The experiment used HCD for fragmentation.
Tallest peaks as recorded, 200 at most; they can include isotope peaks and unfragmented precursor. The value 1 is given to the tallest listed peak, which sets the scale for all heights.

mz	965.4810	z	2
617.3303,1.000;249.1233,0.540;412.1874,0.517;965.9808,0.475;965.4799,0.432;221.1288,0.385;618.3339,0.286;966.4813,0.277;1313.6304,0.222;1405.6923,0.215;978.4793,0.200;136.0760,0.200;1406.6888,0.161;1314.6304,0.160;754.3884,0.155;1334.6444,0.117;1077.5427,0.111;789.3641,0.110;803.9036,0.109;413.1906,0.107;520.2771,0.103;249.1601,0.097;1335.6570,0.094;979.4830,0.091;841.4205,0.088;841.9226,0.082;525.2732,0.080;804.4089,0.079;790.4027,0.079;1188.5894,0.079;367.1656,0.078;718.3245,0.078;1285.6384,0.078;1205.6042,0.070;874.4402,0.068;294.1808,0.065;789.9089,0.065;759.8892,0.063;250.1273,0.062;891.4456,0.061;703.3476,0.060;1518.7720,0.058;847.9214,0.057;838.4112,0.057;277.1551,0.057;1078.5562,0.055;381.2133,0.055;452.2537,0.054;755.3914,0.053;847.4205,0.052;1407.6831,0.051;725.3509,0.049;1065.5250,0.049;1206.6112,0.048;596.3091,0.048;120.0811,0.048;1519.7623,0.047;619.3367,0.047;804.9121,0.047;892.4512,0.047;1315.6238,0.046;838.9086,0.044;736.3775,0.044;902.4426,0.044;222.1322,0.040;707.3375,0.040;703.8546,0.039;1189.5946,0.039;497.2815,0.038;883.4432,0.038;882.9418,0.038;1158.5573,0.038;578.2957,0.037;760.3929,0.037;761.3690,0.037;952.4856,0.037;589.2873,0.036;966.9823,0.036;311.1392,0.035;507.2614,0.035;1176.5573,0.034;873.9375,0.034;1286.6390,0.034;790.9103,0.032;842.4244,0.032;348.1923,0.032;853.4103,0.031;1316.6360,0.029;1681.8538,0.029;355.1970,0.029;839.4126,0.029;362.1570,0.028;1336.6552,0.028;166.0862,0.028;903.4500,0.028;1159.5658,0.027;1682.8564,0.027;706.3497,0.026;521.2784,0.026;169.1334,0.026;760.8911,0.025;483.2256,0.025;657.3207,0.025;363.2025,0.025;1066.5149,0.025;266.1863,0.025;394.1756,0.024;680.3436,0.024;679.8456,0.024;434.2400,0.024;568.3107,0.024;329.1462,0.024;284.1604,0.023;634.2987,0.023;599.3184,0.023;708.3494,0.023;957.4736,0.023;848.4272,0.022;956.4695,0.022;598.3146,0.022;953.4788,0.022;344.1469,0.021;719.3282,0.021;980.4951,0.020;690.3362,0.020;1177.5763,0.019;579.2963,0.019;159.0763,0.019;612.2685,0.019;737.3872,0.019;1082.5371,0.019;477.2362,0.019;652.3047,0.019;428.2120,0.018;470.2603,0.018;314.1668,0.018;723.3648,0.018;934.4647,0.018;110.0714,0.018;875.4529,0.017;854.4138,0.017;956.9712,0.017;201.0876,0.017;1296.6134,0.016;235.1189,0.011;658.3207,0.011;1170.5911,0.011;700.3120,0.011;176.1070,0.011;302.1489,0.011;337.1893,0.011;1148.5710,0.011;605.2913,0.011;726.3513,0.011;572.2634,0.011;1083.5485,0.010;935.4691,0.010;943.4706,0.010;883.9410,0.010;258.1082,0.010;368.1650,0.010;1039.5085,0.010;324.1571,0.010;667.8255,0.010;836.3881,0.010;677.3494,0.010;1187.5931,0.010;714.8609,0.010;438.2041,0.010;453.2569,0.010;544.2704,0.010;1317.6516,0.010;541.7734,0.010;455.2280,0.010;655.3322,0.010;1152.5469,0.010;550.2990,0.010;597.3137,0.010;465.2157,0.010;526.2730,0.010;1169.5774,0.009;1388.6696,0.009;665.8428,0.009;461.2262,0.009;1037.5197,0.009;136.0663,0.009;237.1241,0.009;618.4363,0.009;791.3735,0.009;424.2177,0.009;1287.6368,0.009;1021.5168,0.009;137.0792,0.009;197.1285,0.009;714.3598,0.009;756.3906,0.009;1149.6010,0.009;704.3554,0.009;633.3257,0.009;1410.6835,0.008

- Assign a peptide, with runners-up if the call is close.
  TFYIAEQVSHHPPVSAF
Confidence: 99%

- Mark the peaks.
  110.0714 (immonium H), 120.0811 (immonium F), 136.0760 (immonium Y), 137.0792 (immonium Y 13C), 159.0763 (int. SA), 166.0862 (y1+), 169.1334 (int. PV-CO), 197.1285 (int. PV), 201.0876 (int. AE), 221.1288 (a2+), 222.1322 (a2+ 13C), 235.1189 (int. HP), 237.1241 (y2+), 249.1233 (b2+), 249.1601 (int. YI-CO), 250.1273 (b2+ 13C), 258.1082 (int. EQ), 277.1551 (int. YI), 284.1604 (int. PVS), 294.1808 (int. PPV), 311.1392 (int. FY), 324.1571 (y3+), 329.1462 (int. AEQ), 344.1469 (int. SHH-H2O), 348.1923 (int. YIA), 355.1970 (int. PVSA), 362.1570 (int. SHH), 381.2133 (int. PPVS), 394.1756 (b3-H2O+), 412.1874 (b3+), 413.1906 (b3+ 13C), 428.2120 (int. AEQV), 452.2537 (int. PPVSA), 453.2569 (int. PPVSA 13C), 461.2262 (int. VSHH), 477.2362 (int. YIAE), 507.2614 (b4-H2O+), 520.2771 (y5+), 521.2784 (y5+ 13C), 525.2732 (b4+), 526.2730 (b4+ 13C), 568.3107 (a5+), 578.2957 (b5-H2O+), 579.2963 (b5-H2O+ 13C), 596.3091 (b5+), 597.3137 (b5+ 13C), 599.3184 (y6-H2O+), 617.3303 (y6+), 618.3339 (y6+ 13C), 619.3367 (y6+ 13C2), 657.3207 (b11++), 667.8255 (y12++), 703.3476 (y13++), 703.8546 (y13++ 13C), 704.3554 (y13++ 13C2), 707.3375 (b6-H2O+), 725.3509 (b6+), 726.3513 (b6+ 13C), 736.3775 (y7-H2O+), 737.3872 (y7-H2O+ 13C), 754.3884 (y7+), 755.3914 (y7+ 13C), 756.3906 (y7+ 13C2), 759.8892 (y14++), 760.3929 (y14++ 13C), 760.8911 (y14++ 13C2), 803.9036 (b14++), 804.4089 (b14++ 13C), 804.9121 (b14++ 13C2), 836.3881 (b7-NH3+), 838.4112 (b15-H2O++), 838.9086 (b15-H2O++ 13C), 839.4126 (b15-H2O++ 13C2), 841.4205 (y15++), 841.9226 (y15++ 13C), 842.4244 (y15++ 13C2), 847.4205 (b15++), 847.9214 (b15++ 13C), 848.4272 (b15++ 13C2), 853.4103 (b7+), 854.4138 (b7+ 13C), 873.9375 (b16-H2O++), 874.4402 (b16-H2O++ 13C), 882.9418 (b16++), 883.4432 (b16++ 13C), 883.9410 (b16++ 13C2), 891.4456 (y8+), 892.4512 (y8+ 13C), 934.4647 (b8-H2O+), 935.4691 (b8-H2O+ 13C), 952.4856 (b8+), 956.4695 (prec-H2O++), 956.9712 (prec-H2O++ 13C), 957.4736 (prec-H2O++ 13C2), 965.4799 (prec++), 965.9808 (prec++ 13C), 966.4813 (prec++ 13C2), 966.9823 (prec++ 13C3), 978.4793 (y9+), 979.4830 (y9+ 13C), 980.4951 (y9+ 13C2), 1039.5085 (b9+), 1077.5427 (y10+), 1158.5573 (b10-H2O+), 1159.5658 (b10-H2O+ 13C), 1187.5931 (y11-H2O+), 1188.5894 (y11-NH3+), 1189.5946 (y11-NH3+ 13C), 1205.6042 (y11+), 1206.6112 (y11+ 13C), 1285.6384 (a11+), 1286.6390 (a11+ 13C), 1287.6368 (a11+ 13C2), 1296.6134 (b11-NH3+), 1313.6304 (b11+), 1314.6304 (b11+ 13C), 1315.6238 (b11+ 13C2), 1316.6360 (b11+ 13C3), 1334.6444 (y12+), 1335.6570 (y12+ 13C), 1336.6552 (y12+ 13C2), 1388.6696 (y13-NH3+), 1405.6923 (y13+), 1406.6888 (y13+ 13C), 1407.6831 (y13+ 13C2), 1410.6835 (b12+), 1518.7720 (y14+), 1519.7623 (y14+ 13C)

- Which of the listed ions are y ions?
  y1, y2, y3, y5, y6, y7, y8, y9, y10, y11, y12, y13, y14 and y15.

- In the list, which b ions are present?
  b2, b3, b4, b5, b6, b7, b8, b9, b11, b12, b14, b15 and b16.

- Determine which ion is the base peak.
  m/z 617.3303 = y6+; the last 6 residues (PPVSAF), charge 1+.